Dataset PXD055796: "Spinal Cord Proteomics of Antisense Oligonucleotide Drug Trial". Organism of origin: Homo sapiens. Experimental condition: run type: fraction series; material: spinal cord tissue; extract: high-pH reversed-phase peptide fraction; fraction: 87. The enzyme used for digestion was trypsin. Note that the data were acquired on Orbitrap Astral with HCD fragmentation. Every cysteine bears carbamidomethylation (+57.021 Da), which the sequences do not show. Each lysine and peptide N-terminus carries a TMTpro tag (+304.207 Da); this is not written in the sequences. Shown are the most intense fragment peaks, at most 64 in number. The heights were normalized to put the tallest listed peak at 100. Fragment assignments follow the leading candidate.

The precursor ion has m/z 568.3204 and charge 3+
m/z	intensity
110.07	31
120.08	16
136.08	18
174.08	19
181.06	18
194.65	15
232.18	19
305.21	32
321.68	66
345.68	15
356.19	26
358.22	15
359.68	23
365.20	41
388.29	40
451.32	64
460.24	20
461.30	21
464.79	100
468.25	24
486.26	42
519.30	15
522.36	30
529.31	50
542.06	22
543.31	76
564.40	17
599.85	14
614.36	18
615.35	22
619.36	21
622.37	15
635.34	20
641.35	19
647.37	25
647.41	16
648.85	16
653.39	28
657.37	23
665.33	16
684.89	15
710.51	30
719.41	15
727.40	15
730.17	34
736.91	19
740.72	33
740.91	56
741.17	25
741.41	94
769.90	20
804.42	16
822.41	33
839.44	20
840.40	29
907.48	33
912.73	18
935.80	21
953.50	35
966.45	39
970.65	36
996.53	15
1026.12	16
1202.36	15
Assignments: no ion series assigned
Likeliest peptide: none found